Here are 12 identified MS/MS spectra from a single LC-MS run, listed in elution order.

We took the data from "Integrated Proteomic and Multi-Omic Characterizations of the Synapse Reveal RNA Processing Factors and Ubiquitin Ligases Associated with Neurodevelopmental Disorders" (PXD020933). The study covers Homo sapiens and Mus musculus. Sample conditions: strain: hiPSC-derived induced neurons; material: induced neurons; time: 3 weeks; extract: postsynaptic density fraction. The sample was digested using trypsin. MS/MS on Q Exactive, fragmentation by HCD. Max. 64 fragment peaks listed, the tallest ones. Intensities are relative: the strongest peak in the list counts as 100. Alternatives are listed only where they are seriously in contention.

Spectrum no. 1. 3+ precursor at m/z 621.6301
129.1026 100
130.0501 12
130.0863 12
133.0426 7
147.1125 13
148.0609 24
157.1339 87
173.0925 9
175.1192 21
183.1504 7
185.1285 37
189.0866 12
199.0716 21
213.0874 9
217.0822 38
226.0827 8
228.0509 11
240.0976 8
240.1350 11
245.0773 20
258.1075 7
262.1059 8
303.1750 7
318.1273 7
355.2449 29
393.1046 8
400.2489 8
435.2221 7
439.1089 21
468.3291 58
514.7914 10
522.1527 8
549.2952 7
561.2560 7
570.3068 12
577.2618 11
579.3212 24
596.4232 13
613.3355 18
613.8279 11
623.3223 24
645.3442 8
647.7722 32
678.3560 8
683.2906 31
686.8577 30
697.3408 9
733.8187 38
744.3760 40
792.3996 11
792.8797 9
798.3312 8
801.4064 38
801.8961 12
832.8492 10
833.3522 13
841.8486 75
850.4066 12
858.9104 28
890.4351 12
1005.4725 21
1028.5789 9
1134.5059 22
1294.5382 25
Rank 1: RVVLKSDTEQSEDNNE 0.99
Elemental formula: C74H123N23O33; Mass error: +1.7 ppm; Bond coverage: 8 of 15; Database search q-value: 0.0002
Peak annotations:
b4	468.3291
b13²⁺	744.3760
b14²⁺	801.4064
b12²⁺	686.8577
b3	355.2449
y1	148.0609
y2-NH3	245.0773
b11-H2O²⁺	613.3355
b5	596.4232
b10-NH3²⁺	570.3068
y1-H2O	130.0501
b11-NH3²⁺	613.8279
b14-H2O²⁺	792.3996
b9²⁺	514.7914
b14-NH3²⁺	792.8797
b9	1028.5789
b12-NH3²⁺	678.3560
y2	262.1059

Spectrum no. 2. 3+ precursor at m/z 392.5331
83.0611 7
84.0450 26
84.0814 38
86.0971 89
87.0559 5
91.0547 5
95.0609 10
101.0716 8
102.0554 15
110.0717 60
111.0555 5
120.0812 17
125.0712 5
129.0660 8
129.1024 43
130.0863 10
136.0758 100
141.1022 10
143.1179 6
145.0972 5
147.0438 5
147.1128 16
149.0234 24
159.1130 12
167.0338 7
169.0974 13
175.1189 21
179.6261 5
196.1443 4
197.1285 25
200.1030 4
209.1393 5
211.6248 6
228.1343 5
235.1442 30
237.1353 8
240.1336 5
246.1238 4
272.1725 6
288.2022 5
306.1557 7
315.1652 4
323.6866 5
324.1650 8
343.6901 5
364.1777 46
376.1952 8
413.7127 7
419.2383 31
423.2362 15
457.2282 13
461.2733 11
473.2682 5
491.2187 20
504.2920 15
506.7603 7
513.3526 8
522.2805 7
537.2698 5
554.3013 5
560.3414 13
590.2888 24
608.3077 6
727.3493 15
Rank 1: YVSVHVDNSR 0.99
Elemental formula: C50H78N16O17; Mass error: +3.7 ppm; Bond coverage: 8 of 9; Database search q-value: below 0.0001
Peak annotations:
Y immonium	136.0758
H immonium	110.0717
y6²⁺	364.1777
a2	235.1442
y5	590.2888
y1	175.1189
y4	491.2187
y6	727.3493
internal-VSVH	423.2362
y8²⁺	457.2282
y3	376.1952
internal-SVH	324.1650
y9²⁺	506.7603
y7²⁺	413.7127
internal-SVH-H2O	306.1557
N immonium	87.0559

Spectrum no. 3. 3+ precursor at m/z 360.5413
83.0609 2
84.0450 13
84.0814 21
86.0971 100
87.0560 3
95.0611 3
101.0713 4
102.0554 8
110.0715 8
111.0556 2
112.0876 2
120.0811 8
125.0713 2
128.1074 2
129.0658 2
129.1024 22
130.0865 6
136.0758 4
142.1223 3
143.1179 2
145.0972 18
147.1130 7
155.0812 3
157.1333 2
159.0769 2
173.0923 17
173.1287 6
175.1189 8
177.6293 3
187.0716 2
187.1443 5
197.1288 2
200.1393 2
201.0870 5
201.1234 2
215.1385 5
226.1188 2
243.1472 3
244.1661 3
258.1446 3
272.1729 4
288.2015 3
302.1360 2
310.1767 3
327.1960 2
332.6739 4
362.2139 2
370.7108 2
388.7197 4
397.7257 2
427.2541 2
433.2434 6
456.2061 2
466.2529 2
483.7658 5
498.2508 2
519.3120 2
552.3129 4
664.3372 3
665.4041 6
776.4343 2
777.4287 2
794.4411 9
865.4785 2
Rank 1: ITAELNKYK 0.99
Elemental formula: C49H82N12O15; Mass error: -0.2 ppm; Bond coverage: 7 of 8; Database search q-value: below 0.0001
Peak annotations:
L/I immonium	86.0971
y1-H2O	129.1024
K-NH3 immonium	84.0814
internal-TA-CO	145.0972
internal-TA	173.0923
E-H2O immonium	84.0450
y6	794.4411
E immonium	102.0554
y1	147.1130
y1-NH3	130.0865
y5	665.4041
y7²⁺	433.2434
internal-AE	201.0870
a2	187.1443
b2	215.1385
y8²⁺	483.7658
y6-H2O²⁺	388.7197
Y immonium	136.0758
y4	552.3129
internal-TA-H2O	155.0812
y2	310.1767
internal-NK	243.1472
N immonium	87.0560
b2-H2O	197.1288
internal-TAE	302.1360
y6²⁺	397.7257
y7	865.4785
y6-H2O	776.4343

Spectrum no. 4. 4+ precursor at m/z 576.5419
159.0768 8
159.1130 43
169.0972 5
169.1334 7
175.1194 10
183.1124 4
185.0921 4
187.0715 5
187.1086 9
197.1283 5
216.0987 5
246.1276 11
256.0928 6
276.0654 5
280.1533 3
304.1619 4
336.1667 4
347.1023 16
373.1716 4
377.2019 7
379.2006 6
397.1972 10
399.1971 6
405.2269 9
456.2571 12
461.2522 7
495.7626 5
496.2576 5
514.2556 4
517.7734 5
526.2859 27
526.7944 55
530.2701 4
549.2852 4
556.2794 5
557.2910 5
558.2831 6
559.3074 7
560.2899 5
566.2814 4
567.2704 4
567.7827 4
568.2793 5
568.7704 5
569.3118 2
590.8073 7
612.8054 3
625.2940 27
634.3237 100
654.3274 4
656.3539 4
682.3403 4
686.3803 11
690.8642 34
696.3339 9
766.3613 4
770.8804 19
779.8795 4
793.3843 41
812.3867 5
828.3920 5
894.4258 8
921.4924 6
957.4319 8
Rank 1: SVPVAHPGPPPASSQTPAPEHDK 0.90
Elemental formula: C101H155N29O33; Mass error: +1.9 ppm; Bond coverage: 7 of 22; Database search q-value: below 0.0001
Peak annotations:
a2	159.1130
y7	793.3843
y5	625.2940
y15-H2O²⁺	770.8804
y7²⁺	397.1972
b2	187.1086
y6	696.3339
internal-PVAH	405.2269
y8	894.4258
b10-H2O²⁺	461.2522
y3	399.1971
b10-H2O	921.4924
b2-H2O	169.0972
y15²⁺	779.8795

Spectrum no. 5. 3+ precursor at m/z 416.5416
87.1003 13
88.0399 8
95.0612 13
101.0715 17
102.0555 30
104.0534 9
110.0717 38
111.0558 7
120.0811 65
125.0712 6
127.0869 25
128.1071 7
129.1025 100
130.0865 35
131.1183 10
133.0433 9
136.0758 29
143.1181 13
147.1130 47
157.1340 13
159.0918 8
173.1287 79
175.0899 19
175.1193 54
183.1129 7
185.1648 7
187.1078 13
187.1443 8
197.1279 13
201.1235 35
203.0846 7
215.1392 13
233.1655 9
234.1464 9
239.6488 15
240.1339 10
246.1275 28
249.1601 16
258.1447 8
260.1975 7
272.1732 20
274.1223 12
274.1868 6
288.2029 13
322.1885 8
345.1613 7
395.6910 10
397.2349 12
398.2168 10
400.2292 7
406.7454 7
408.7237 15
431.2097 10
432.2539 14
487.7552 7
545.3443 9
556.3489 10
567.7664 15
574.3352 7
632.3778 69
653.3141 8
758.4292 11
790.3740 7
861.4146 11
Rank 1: IC[Carbamidomethyl]LAHEFTEK 0.99
Elemental formula: C55H86N14O17S; Mass error: +1.1 ppm; Bond coverage: 6 of 9; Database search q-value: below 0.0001
Peak annotations:
y1-H2O	129.1025
F immonium	120.0811
y1	147.1130
H immonium	110.0717
y1-NH3	130.0865
E immonium	102.0555
a2	246.1275
y9²⁺	567.7664
b2	274.1223
y7	861.4146
y7²⁺	431.2097
y6²⁺	395.6910
C(cam) immonium	133.0433
y2-H2O	258.1447
internal-LAH	322.1885
y5	653.3141
y6	790.3740
internal-C[Carbamidomethyl]LA	345.1613
y8²⁺	487.7552

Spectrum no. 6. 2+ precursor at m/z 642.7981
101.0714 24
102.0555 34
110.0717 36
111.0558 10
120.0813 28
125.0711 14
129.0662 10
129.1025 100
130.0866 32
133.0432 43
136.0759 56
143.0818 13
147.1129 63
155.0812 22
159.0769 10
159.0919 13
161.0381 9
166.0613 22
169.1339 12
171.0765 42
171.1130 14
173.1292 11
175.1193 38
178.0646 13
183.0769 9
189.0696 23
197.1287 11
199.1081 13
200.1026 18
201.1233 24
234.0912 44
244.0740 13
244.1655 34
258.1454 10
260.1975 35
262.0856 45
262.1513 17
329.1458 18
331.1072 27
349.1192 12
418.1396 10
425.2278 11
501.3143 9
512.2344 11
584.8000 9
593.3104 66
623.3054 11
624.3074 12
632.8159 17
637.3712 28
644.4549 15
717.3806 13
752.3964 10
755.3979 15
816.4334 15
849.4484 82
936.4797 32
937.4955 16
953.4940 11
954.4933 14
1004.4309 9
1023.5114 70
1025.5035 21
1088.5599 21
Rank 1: C[Carbamidomethyl]TSSPDYLVSR 0.99
Elemental formula: C53H85N15O20S; Mass error: +0.0 ppm; Bond coverage: 7 of 10; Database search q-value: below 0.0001
Peak annotations:
y7	849.4484
y9	1023.5114
Y immonium	136.0759
b2	262.0856
a2	234.0912
a1	133.0432
y1	175.1193
y8	936.4797
y5	637.3712
b3-H2O	331.1072
y2	262.1513
b2-H2O	244.0740
b3	349.1192
y7²⁺	425.2278
y6	752.3964
b4-H2O	418.1396

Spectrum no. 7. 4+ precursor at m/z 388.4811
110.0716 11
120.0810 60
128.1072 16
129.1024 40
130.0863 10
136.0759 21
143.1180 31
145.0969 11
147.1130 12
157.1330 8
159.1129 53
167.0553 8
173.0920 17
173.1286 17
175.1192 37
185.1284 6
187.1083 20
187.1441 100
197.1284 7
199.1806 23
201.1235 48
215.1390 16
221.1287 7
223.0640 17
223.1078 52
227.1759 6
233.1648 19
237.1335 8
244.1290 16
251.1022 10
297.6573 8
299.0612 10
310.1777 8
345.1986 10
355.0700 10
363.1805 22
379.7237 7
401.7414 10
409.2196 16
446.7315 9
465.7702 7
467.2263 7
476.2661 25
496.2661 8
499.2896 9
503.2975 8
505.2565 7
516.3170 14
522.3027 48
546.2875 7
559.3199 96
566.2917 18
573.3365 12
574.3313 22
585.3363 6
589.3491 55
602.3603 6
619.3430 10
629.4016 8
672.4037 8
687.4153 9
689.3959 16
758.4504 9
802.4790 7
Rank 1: VHNATLILSEGLKR 0.90
Elemental formula: C68H119N21O20; Mass error: +0.8 ppm; Bond coverage: 5 of 13; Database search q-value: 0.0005
Peak annotations:
y1	175.1192
y6	689.3959
H immonium	110.0716
y7²⁺	401.7414
y6²⁺	345.1986
b2	237.1335
y7	802.4790
b5-H2O	505.2565
y5-NH3	585.3363
y5	602.3603

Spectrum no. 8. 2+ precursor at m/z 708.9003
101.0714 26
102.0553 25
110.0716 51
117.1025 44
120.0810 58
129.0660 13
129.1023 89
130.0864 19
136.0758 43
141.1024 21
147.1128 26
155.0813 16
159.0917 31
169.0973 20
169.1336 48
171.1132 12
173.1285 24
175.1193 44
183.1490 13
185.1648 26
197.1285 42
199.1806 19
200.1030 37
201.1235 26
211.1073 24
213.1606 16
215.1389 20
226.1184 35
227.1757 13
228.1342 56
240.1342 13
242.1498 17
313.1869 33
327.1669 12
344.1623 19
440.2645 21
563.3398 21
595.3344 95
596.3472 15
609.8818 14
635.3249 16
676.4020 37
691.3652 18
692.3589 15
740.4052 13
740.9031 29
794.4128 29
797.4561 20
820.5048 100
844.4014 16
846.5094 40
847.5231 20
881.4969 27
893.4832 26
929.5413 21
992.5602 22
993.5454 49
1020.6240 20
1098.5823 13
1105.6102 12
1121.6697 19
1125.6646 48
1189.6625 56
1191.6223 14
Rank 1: VQPVM[Oxidation]GISLTLSR 0.90
Elemental formula: C61H109N17O19S; Mass error: +3.8 ppm; Bond coverage: 5 of 12; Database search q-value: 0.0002
Peak annotations:
y11²⁺	595.3344
b2	228.1342
y11	1189.6625
y9	993.5454
y11-CH4SO	1125.6646
y1	175.1193
y8	846.5094
y6	676.4020
Q immonium	101.0714
b2-NH3	211.1073
y11-CH4SO²⁺	563.3398
y9-CH4SO	929.5413
internal-PVM[Oxidation]	344.1623

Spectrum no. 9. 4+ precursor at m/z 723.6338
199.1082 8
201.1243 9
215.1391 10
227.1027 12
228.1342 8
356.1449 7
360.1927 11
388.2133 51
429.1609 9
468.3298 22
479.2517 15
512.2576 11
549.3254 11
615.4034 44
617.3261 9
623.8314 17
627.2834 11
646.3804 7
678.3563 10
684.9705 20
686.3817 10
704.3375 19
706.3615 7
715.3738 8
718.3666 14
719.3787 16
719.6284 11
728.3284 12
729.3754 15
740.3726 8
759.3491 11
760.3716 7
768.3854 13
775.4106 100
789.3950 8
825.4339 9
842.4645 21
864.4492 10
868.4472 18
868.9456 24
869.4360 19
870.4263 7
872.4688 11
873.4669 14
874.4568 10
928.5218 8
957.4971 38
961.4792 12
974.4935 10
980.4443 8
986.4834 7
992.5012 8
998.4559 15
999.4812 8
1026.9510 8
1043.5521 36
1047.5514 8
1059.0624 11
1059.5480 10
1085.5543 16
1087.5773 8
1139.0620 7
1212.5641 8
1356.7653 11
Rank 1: RLVVFPTDDISLKC[Carbamidomethyl]EASGKPEVQFR 0.90
Elemental formula: C128H207N35O39S; Mass error: +1.7 ppm; Bond coverage: 10 of 24; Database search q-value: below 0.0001
Peak annotations:
y6	775.4106
y6²⁺	388.2133
b5	615.4034
b17-H2O²⁺	957.4971
b9	1043.5521
y15²⁺+i	868.9456
b4	468.3298
y12²⁺	704.3375
y15²⁺	868.4472
precursor-NH3⁴⁺	719.3787
y13²⁺	768.3854
internal-PE	227.1027
precursor-NH3⁴⁺+i	719.6284
b19²⁺	1059.0624
b12	1356.7653
y5	678.3563
internal-PTDD	429.1609
internal-IS	201.1243
internal-VQ	228.1342
internal-PT	199.1082
b8	928.5218
y9	1047.5514
y20²⁺	1139.0620
b19³⁺	706.3615
b18-NH3²⁺	986.4834

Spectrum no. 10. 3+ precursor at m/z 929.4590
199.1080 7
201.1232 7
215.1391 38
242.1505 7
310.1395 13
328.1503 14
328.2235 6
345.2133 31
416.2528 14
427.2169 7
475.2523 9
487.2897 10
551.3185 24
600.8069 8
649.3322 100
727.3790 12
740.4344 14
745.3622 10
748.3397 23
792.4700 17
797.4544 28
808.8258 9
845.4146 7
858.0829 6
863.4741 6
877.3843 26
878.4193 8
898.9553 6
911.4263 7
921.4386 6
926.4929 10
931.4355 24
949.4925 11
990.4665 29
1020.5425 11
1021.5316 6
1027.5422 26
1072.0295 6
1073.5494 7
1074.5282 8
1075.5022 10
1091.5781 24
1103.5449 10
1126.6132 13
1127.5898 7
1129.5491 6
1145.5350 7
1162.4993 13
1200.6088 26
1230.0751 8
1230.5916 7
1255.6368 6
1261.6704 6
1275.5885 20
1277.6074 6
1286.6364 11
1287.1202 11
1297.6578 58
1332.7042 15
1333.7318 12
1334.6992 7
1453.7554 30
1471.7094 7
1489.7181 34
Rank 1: TILSDDWKDAKTDPPIIEGNMEAAR 0.90
Elemental formula: C120H192N32O42S; Mass error: -1.5 ppm; Bond coverage: 8 of 24; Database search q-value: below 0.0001
Peak annotations:
y12²⁺	649.3322
y12	1297.6578
b2	215.1391
b13	1489.7181
y9	990.4665
y8	877.3843
y11	1200.6088
y7	748.3397
internal-DPP	310.1395
y10	1103.5449
b13²⁺	745.3622
y11²⁺	600.8069
y22²⁺	1230.0751
b13-H2O	1471.7094
internal-LS	201.1232
b11-H2O	1255.6368
y23-H2O²⁺	1277.6074
b16²⁺	898.9553
y23³⁺	858.0829
b3	328.2235
Another precursor seems to contribute: AAVPPGTVVPTEAAAPTEVTEGPGVAAPTK [z=3] - b3 242.1505, y3 345.2133, y4 416.2528, y5 487.2897, y8 740.4344, y9 797.4544, y10 926.4929, y11 1027.5422, y12 1126.6132, b14 1261.6704, y15 1453.7554

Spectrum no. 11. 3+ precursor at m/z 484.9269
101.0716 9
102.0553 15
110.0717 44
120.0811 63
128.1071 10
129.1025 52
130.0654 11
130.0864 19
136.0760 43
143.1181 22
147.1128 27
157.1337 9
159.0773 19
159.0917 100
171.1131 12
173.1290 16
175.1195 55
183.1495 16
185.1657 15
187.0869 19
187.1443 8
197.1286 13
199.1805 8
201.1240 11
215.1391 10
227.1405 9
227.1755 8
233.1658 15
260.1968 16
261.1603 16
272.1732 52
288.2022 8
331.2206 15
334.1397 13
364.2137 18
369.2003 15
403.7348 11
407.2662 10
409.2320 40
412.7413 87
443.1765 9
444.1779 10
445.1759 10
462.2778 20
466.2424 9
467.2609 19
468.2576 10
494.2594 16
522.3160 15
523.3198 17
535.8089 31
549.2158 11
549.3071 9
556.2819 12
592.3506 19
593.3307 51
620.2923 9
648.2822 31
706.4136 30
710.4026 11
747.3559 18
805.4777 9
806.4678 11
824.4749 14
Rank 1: KMC[Carbamidomethyl]EVVLGEFLK 0.99
Elemental formula: C65H109N15O18S2; Mass error: +5.0 ppm; Bond coverage: 7 of 11; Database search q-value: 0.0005
Peak annotations:
F immonium	120.0811
y1-H2O	129.1025
y5	593.3307
b5	648.2822
y6	706.4136
y1	147.1128
y1-NH3	130.0864
b6	747.3559
y2	260.1968
E immonium	102.0553
internal-GEF	334.1397
b4	549.2158
y3	407.2662
y7	805.4777
a5	620.2923

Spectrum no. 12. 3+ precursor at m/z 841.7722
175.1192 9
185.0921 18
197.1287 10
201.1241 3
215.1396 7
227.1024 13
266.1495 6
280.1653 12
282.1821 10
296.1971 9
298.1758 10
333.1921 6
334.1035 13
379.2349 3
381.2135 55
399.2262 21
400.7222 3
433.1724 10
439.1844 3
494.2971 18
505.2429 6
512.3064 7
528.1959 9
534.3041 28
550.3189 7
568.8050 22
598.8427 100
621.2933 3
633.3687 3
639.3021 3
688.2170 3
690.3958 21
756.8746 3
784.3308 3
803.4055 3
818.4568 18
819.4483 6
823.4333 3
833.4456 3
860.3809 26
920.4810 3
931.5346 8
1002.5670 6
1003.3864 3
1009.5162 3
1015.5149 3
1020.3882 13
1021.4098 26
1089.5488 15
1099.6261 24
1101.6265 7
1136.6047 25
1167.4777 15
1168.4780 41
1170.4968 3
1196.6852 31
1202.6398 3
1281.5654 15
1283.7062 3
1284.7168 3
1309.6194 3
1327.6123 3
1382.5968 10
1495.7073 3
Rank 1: VSLPEPDSIAC[Carbamidomethyl]ASPPALQGVPVYR 0.90
Elemental formula: C112H179N29O35S; Mass error: +4.3 ppm; Bond coverage: 11 of 23; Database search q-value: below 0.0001
Peak annotations:
y11²⁺	598.8427
y11	1196.6852
y4	534.3041
y10	1099.6261
y6	690.3958
y7	818.4568
internal-SLP-H2O	280.1653
b3-H2O	282.1821
internal-SLP	298.1758
y1	175.1192
internal-VPV	296.1971
y8	931.5346
y10²⁺	550.3189
internal-PPA	266.1495
y9	1002.5670
b13-H2O	1309.6194
internal-PEPDSI	639.3021
y12+i	1284.7168
b9-H2O	920.4810
internal-PEPD	439.1844
b10	1009.5162
b13	1327.6123
y12	1283.7062
b4-H2O	379.2349
y5	633.3687